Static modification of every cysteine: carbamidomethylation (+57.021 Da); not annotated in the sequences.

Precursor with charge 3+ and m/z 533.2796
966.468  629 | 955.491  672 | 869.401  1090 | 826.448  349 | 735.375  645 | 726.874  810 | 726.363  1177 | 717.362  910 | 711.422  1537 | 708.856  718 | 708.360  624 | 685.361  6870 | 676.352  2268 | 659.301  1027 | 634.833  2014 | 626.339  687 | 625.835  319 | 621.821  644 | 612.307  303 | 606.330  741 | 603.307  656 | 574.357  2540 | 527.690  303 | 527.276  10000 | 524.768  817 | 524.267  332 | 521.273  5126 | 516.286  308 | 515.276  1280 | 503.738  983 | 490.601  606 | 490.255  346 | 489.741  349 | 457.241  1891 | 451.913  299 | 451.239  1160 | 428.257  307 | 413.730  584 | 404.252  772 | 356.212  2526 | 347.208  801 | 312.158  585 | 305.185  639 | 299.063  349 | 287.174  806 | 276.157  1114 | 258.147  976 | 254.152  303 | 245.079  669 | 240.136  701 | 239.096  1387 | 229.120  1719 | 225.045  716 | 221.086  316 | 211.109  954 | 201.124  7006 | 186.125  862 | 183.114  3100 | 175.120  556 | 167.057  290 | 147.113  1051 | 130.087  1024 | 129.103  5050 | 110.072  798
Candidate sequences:
1. EVTGKQEDHGIKEK 99%
Theoretical neutral mass: 1596.8107 Da | Bond coverage: 11 of 13
Peak annotations:
ion	m/z
y1+	147.113
y2+	276.157
y3+	404.252
y5+	574.357
y6+	711.422
y6++	356.212
y7+	826.448
y7++	413.730
y8+	955.491
y10++	606.330
y11++	634.833
y12++	685.361
y12+++	457.241
b2+	229.120
b5++	258.147
b13++	726.363
y1-H2O+	129.103
y1-NH3+	130.087
y6-H2O++	347.208
y11-H2O++	625.835
y12-H2O++	676.352
b2-H2O+	211.109
b3-H2O+	312.158
b8-H2O+	869.401
b9-H2O++	503.738
b13-H2O++	717.362
a2+	201.124
parent-H2O+++	527.276
internal GK	186.125
internal ED	245.079
internal TGK	287.174
imm H	110.072

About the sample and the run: The sample originates from Homo sapiens. MS/MS fragmentation: HCD.